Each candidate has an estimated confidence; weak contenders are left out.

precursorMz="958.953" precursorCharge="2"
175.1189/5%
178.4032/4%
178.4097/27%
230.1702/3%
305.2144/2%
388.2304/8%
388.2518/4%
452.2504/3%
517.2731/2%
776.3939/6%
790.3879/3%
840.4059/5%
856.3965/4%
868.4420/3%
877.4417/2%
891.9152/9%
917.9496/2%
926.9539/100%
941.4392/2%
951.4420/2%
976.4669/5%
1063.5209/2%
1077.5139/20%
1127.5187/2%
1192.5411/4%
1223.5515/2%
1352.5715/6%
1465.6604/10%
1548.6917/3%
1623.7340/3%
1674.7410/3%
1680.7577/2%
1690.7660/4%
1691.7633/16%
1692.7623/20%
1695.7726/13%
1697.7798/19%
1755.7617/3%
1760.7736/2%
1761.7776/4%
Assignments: {"y(1)": 175.12, "y(4)": 388.23, "y(5)": 517.27, "y(7)": 790.39, "y(8)": 976.47, "y(9)": 1077.51, "y(10)": 1192.54, "y(11)": 1352.57, "y(12)": 1465.66, "b(1)": 452.25, "b(5)": 941.44, "b(6)": 1127.52, "b(4)-CH4SO": 776.39, "b(5)-CH4SO": 877.44, "b(6)-CH4SO": 1063.52, "b(7)-CH4SO": 1223.55, "parent-CH4SO(2+)": 926.95, "intact tag": 305.21}
Candidate: (tmtpro)-M(ox)LC(cam)DTWC(cam)IEAAAR 99%
Intensity explained: 54%; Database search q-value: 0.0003; Measured neutral mass: 1915.891 Da; Residues whose order the peaks leave open: C7-I8

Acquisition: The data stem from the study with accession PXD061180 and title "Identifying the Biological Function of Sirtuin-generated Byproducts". The material is from Homo sapiens. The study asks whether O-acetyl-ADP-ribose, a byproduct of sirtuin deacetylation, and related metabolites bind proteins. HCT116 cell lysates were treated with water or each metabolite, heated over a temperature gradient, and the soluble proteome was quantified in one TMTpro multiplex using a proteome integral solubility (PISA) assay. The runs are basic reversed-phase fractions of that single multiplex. Sample details: strain: HCT116; material: cell lysate; extract: soluble fraction after 48-58 °C heat gradient; multiplexed treatments: water control, O-acetyl-ADP-ribose, ADP-ribose, nicotinamide, NAD, AMP (1 mM each). Protease: trypsin. The instrument in this experiment was Orbitrap Fusion Lumos; ions were fragmented by HCD.